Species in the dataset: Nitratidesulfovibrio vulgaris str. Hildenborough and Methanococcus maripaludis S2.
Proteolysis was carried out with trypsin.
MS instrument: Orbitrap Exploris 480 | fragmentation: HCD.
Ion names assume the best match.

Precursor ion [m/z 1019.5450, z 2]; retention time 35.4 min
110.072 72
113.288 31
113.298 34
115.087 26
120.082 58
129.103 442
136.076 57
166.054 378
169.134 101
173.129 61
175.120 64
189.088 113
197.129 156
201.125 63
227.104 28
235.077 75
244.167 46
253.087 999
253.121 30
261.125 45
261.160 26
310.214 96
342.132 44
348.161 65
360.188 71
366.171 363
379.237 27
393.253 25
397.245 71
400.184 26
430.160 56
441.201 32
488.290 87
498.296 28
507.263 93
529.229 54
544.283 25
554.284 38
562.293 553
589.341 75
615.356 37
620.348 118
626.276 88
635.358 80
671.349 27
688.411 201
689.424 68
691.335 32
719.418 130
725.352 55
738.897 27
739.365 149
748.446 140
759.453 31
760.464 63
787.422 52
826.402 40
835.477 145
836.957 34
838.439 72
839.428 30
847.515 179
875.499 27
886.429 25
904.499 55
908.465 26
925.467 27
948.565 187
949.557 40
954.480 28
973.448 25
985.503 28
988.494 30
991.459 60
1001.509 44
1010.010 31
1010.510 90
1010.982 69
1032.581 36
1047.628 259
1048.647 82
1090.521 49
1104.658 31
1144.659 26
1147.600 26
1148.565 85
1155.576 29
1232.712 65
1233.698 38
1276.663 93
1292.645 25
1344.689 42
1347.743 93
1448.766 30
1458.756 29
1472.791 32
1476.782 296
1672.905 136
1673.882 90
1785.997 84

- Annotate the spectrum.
  y1 +M(+15.99) = 166.054, y2 +S = 253.087, y3 +I = 366.171, y5 +PV = 562.293, y6 +E = 691.335, y9 +GQD = 991.459, y10 +V = 1090.521, b2 +TV = 201.125, b5 +KPY = 589.341, b6 +V = 688.411, b7 +F = 835.477, b8 +I = 948.565, b9 +V = 1047.628, b10 +G = 1104.658, b11 +Q = 1232.712, b12 +D = 1347.743, b13 +E = 1476.782, b13(2+) = 738.897, b14(2+) +P = 787.422, b15 +V = 1672.905, b15(2+) = 836.957, b16 +I = 1785.997, y2-CH4SO = 189.088, y2-H2O = 235.077, y3-H2O = 348.161, y5-CH4SO = 498.296, y5-H2O = 544.283, y9-H2O = 973.448, b13-H2O = 1458.756, a2 = 173.129, internal PV-CO = 169.134, internal PV = 197.129, internal EP = 227.104, internal PY = 261.125, internal FI = 261.160, internal PVI = 310.214, internal DEP = 342.132, internal PVIS = 397.245, internal VGQD = 400.184, internal GQDE = 430.160, internal DEPV = 441.201, internal VKPY = 488.290, internal PYVF = 507.263, internal PYVFI = 620.348, internal PYVFIV = 719.418, imm F = 120.082, imm Y = 136.076

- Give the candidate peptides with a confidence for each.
  TVKPYVFIVGQDEPVISM(+15.99)
Confidence: 0.90
Also possible: -

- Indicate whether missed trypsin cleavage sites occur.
  No missed sites.

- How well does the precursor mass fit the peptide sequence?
  Since the calculated m/z is 1019.5319, the error works out to +12.8 ppm.